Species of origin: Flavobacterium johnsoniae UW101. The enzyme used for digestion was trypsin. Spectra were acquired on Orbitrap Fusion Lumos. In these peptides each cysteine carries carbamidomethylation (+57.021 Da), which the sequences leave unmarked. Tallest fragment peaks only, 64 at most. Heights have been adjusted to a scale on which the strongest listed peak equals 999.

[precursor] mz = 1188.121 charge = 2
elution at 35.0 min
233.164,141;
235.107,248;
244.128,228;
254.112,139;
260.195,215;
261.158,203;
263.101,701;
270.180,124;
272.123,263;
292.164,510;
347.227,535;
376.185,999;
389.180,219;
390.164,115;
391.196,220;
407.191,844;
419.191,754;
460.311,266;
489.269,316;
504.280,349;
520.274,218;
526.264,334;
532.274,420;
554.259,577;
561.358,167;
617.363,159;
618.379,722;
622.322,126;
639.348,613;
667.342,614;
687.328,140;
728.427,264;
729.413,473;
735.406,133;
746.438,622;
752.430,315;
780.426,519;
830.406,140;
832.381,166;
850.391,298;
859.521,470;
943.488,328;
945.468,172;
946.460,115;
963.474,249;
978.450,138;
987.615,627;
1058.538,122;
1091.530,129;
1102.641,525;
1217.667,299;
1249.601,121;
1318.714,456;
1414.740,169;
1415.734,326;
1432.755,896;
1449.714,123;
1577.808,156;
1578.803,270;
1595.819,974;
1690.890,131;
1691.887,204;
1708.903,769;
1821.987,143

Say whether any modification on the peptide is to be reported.
The answer is no.

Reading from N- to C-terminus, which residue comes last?
That is lysine (K).

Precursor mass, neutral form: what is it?
2374.227 Da. Working: subtract the proton mass 1.00728 from the m/z, then multiply by 2.

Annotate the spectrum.
260.195 = y2 +LK, 347.227 = y3 +S, 460.311 = y4 +L, 561.358 = y5 +T, 618.379 = y6 +G, 746.438 = y7 +Q, 859.521 = y8 +I, 987.615 = y9 +K, 1102.641 = y10 +D, 1217.667 = y11 +D, 1318.714 = y12 +T, 1432.755 = y13 +N, 1595.819 = y14 +Y, 1708.903 = y15 +L, 1821.987 = y16 +I, 292.164 = b2 +YK, 407.191 = b3 +D, 554.259 = b4 +F, 667.342 = b5 +I, 780.426 = b6 +L, 943.488 = b7 +Y, 1058.538 = b18^2, 728.427 = y7-H2O, 729.413 = y7-NH3, 1414.740 = y13-H2O, 1415.734 = y13-NH3, 1577.808 = y14-H2O, 1578.803 = y14-NH3, 1690.890 = y15-H2O, 1691.887 = y15-NH3, 389.180 = b3-H2O, 390.164 = b3-NH3, 526.264 = a4, 639.348 = a5, 752.430 = a6, 233.164 = internal FI-CO, 235.107 = internal DF-CO, 244.128 = internal KD, 261.158 = internal FI, 263.101 = internal DF, 376.185 = internal DFI, 391.196 = internal KDF, 489.269 = internal DFIL, 504.280 = internal KDFI

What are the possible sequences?
YKDFILYNTDDKIQGTLSLK
Conf.: almost certain
Other contenders: none close